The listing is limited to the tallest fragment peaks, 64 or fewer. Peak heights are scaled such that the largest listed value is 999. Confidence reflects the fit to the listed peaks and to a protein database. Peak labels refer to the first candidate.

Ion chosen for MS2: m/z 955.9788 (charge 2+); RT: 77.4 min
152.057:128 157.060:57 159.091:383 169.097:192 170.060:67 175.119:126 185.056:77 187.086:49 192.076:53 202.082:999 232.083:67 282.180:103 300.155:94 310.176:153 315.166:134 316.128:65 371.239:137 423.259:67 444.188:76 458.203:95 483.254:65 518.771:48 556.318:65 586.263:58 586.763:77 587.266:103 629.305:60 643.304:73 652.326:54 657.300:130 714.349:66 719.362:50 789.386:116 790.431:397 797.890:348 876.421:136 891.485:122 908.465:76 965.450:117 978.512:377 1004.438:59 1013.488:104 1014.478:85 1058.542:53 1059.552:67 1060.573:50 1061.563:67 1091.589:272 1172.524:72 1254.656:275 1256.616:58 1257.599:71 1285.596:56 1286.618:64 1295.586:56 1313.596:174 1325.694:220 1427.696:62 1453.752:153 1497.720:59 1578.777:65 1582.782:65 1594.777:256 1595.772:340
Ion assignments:
y1 175.119
y3 371.239
y5 556.318
y7 790.431
y8 891.485
y9 978.512
y10 1091.589
y11 1254.656
y12 1325.694
y13 1453.752
y14 1582.782
b4 458.203
b5 586.263
b6 657.300
y15-NH3^2 876.421
a6 629.305
WEQ internal 444.188
imm(W) 159.091
Candidate: AAWEQAYLSTPHGQPVR (prob. 0.99)
Modified residues: none
Theoretical neutral mass: 1909.9435 Da
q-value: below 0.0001
Source protein: Nitrile hydratase beta subunit-like N-terminal domain-containing protein (SPO1316, Q5LTU6)
Observed mass: 1909.943 Da
Residues the ladder does not order: A1-W3, P11-H12, G13-Q14, P15-V16
Apparently also in the isolation window: SNIPALGGWHSHNDLYK, charge 2, m/z 954.97; its peaks: b2 202.082, y2 310.176, b3 315.166, y3 423.259, b5 483.254, y5 652.326, y6 789.386, y11 1313.596, y13 1497.720, y14 1594.777

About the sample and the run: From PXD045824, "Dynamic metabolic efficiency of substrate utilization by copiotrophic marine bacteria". The study's record names Alteromonas macleodii and Ruegeria pomeroyi DSS-3. For digestion, trypsin was used. Instrument | Orbitrap Fusion.